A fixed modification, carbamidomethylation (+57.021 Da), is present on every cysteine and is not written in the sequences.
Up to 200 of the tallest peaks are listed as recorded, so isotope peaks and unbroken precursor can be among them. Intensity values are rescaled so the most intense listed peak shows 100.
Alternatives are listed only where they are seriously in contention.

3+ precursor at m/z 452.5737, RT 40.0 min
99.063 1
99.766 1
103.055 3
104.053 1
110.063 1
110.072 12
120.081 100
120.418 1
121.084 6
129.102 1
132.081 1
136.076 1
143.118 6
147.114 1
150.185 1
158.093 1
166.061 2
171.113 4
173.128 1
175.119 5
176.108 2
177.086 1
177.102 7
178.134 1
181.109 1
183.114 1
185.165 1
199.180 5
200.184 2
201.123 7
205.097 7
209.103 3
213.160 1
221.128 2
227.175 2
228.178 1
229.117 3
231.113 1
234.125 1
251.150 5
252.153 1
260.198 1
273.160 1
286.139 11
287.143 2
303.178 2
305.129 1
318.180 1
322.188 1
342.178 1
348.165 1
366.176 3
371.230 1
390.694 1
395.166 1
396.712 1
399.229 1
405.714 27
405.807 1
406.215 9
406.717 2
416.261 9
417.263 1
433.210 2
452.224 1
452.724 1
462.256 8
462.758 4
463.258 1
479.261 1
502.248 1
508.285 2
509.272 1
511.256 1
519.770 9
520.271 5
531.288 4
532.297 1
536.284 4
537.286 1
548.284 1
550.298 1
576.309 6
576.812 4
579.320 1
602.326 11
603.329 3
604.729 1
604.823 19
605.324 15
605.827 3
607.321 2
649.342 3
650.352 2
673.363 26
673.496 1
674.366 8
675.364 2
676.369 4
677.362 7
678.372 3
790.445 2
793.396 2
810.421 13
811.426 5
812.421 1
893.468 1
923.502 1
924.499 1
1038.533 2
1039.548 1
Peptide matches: {"FGIDIHAADIQR": "firm"}
Precursor mass error: -0.1 ppm | Bonds covered: 11 of 11 | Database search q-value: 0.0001 | Source protein: Peroxidase (PSYICH_LOCUS11006, A0A9P0GCZ4) | Species: Psylliodes chrysocephalus | Precursor neutral mass: 1354.699 Da | Residues whose order the peaks leave open: none
Peak annotations: immonium H 110.072; immonium F 120.081; immonium F iso1 121.084; internal GI-CO 143.118; y1-NH3 158.093; internal GI 171.113; y1 175.119; a2 177.102; internal HA-CO 181.109; internal ID-CO 201.123; b2 205.097; internal HA 209.103; internal ID 229.117; internal IH 251.150; internal IH iso1 252.153; internal GID 286.139; internal GID iso1 287.143; y2 303.178; b3 318.180; internal IHA 322.188; b6(2+) 342.178; internal DIH 366.176; internal HAAD 395.166; y7-H2O(2+) 396.712; y7(2+) 405.714; y7(2+) iso1 406.215; y7(2+) iso2 406.717; y3 416.261; y3 iso1 417.263; b4 433.210; y8(2+) 462.256; y8(2+) iso1 462.758; y8(2+) iso2 463.258; internal IDIH 479.261; y9-NH3(2+) 511.256; y9(2+) 519.770; y9(2+) iso1 520.271; y4 531.288; y10(2+) 576.309; y10(2+) iso1 576.812; y5 602.326; y5 iso1 603.329; y11(2+) 604.823; y11(2+) iso1 605.324; y11(2+) iso2 605.827; y6 673.363; y6 iso1 674.366; y6 iso2 675.364; y7-NH3 793.396; y7 810.421; y7 iso1 811.426; y8 923.502; y8 iso1 924.499; y9 1038.533

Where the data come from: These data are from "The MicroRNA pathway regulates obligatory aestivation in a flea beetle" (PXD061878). Organism of origin: Psylliodes chrysocephalus. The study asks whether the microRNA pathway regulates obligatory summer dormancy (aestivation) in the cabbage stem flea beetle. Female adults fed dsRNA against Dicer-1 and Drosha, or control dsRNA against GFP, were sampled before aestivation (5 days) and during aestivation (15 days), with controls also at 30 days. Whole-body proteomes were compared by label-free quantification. Protein digestion was performed with trypsin. MS/MS on Q Exactive, fragmentation by HCD.